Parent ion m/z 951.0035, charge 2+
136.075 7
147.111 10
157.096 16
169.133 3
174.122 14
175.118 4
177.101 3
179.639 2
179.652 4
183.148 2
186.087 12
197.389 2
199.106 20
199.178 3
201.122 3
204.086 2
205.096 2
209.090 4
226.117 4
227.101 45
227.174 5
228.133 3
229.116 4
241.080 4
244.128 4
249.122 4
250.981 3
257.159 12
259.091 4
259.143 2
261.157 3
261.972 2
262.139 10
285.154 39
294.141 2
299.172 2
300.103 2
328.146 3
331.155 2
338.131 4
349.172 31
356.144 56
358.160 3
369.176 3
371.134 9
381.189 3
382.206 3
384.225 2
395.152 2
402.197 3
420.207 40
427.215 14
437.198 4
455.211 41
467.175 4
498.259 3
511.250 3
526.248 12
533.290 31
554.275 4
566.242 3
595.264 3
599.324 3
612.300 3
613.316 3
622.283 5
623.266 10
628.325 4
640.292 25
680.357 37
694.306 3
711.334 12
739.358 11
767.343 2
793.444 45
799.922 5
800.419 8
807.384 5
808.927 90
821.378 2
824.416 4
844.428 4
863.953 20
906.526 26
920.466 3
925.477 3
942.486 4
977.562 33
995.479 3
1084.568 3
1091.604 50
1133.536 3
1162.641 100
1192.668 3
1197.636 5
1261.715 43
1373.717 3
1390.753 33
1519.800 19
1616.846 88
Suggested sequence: VGQPEEVANAILFLASDK
Assignment confidence: confident
PTMs: none
Elemental formula: C85H137N21O28
Theoretical neutral mass: 1899.9942 Da
Intensity explained: 85%
Cleavages seen: 16 of 17
Ion assignments:
147.11 → y1+
157.10 → b2+
186.09 → internal GQ
199.11 → internal PE-CO
199.18 → internal IL-CO
201.12 → internal EV-CO
209.09 → internal PE-H2O
226.12 → internal QP
227.10 → internal PE
227.17 → internal IL
229.12 → internal EV
241.08 → internal EE-H2O
244.13 → y2-H2O+
257.16 → a3+
259.09 → internal EE
261.16 → internal LF
262.14 → y2+
285.15 → b3+
299.17 → internal NAI
338.13 → internal PEE-H2O
349.17 → y3+
356.14 → internal PEE
358.16 → internal EEV
382.21 → b4+
402.20 → y4-H2O+
420.21 → y4+
455.21 → internal PEEV
511.25 → b5+
526.25 → internal PEEVA
533.29 → y5+
612.30 → a6+
622.28 → b6-H2O+
623.27 → b6-NH3+
640.29 → b6+
680.36 → y6+
739.36 → b7+
793.44 → y7+
799.92 → y15-H2O++
800.42 → y15-NH3++
808.93 → y15++
863.95 → y16-H2O++
906.53 → y8+
942.49 → precursor-NH3++
977.56 → y9+
995.48 → b10+
1091.60 → y10+
1162.64 → y11+
1261.72 → y12+
1373.72 → y13-NH3+
1390.75 → y13+
1519.80 → y14+
1616.85 → y15+

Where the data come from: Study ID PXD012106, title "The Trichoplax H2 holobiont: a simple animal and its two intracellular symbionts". Sample from Trichoplax sp. H2. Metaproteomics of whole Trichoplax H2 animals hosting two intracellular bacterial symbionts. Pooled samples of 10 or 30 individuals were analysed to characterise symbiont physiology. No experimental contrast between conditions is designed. For digestion, trypsin was used. Fragmentation was carried out by HCD, with Q Exactive as the instrument.